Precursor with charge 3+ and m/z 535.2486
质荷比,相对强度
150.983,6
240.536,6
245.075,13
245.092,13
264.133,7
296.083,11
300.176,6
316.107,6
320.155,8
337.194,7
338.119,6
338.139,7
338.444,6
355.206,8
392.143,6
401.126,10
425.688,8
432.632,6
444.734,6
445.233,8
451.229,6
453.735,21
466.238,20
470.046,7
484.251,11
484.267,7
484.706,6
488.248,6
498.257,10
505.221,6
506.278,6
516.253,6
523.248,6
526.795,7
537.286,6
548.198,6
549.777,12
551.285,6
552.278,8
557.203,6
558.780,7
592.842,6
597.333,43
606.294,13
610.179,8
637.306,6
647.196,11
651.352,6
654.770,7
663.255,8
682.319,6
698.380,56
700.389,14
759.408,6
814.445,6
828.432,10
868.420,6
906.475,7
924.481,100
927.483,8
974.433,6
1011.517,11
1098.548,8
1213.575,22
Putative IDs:
  NFEDSSPETLEAHK (99%)
PTMs: none | Calculated monoisotopic mass: 1602.7162 Da | Precursor mass error: +4.9 ppm | Matched intensity: 51% | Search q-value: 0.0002 | Measured neutral mass: 1602.724 Da | Residues the ladder does not order: N1-E3, P7-E8, A12-K14
Matched peaks:
- ED internal, 245.08
- b2-NH3, 245.09
- y3, 355.21
- FED internal, 392.14
- LEAH internal, 451.23
- y8-H2O++, 453.74
- y4-H2O, 466.24
- y4, 484.25
- y10++, 549.78
- y5, 597.33
- y6, 698.38
- y8-H2O, 906.48
- y8, 924.48
- y9, 1011.52
- y10, 1098.55
- y11, 1213.58

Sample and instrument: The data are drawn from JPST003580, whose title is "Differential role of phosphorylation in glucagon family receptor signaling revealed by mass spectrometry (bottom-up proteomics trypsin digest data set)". In terms of species, the sample is from Homo sapiens. Sample details: strain: FreeStyle 293-F; material: cells; treatment: vehicle (DMSO); time: 10 min. The sample was digested using trypsin.